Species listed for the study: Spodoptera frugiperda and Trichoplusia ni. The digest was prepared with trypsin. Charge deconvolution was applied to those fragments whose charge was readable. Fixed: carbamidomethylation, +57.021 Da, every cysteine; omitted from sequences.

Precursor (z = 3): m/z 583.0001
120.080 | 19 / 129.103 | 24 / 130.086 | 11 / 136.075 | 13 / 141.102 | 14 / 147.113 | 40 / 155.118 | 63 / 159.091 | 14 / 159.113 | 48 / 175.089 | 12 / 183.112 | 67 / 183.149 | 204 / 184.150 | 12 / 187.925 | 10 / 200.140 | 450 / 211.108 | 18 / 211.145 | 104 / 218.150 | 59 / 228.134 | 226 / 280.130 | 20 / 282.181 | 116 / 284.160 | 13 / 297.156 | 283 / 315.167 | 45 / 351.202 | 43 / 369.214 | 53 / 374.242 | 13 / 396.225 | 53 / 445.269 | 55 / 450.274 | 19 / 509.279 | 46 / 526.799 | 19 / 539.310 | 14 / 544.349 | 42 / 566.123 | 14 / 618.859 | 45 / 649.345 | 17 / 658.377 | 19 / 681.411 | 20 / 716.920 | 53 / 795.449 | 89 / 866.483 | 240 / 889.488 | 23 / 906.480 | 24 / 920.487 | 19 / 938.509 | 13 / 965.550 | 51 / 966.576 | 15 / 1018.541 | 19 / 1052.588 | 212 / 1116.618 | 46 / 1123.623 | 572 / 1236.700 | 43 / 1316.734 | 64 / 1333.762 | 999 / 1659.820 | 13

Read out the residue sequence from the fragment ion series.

The neutral mass is 1745.978 Da for the 3+ precursor at m/z 583.0001.

Beginning at water plus a proton (19.018), read the y ions from the C-terminus:
y1 147.113: +128.095 = K
y2 218.150: +71.037 = A
y? 374.242: +156.092 = maybe R, or G + V; order not shown
y? 445.269: +71.027 = A
y? 544.349: +99.080 = V
y? 681.411: +137.062 = H
y? 795.449: +114.038 = N
y? 866.483: +71.034 = A
y? 965.550: +99.067 = V
y? 1052.588: +87.038 = S
y? 1123.623: +71.035 = A
y? 1236.700: +113.077 = L/I
y? 1333.762: +97.062 = P
Last y -> MH+ (whole peptide): 413.22 = an unresolved gap

b series, N-terminal end first, starting from the mass of a proton (1.007):
b2 228.134: +227.127 = maybe A + R, or L/I + N, or Q + V; order not shown
b3 315.167: +87.033 = S

Given the precursor mass, the b ion at 315.167 and the y ion at 1333.762 break bonds that are 99.06 apart: V

Partial sequence: [227.127 Da]SVPLASVANHVA[156.092 Da]AK. Read L as L or I.

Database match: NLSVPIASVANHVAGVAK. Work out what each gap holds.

- NL: calculated 227.127, observed 227.127
- GV: calculated 156.090, observed 156.092
The peptide's calculated mass is 1745.979 Da.

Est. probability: 0.99
Assignments:
129.103 y1-H2O
130.086 y1-NH3
147.113 y1
159.113 y3(2+)
183.149 int(PI-CO)
184.150 int(PI-CO) iso1
200.140 a2
211.108 b2-NH3
211.145 int(PI)
218.150 y2
228.134 b2
282.181 int(PIA)
284.160 int(SVP)
297.156 b3-H2O
315.167 b3
369.214 int(PIAS)
374.242 y4
396.225 b4-H2O
445.269 y5
526.799 y11(2+)
544.349 y6
618.859 y13(2+)
658.377 y14-H2O(2+)
681.411 y7
716.920 y15(2+)
795.449 y8
866.483 y9
965.550 y10
1052.588 y11
1123.623 y12
1236.700 y13
1316.734 y14-NH3
1333.762 y14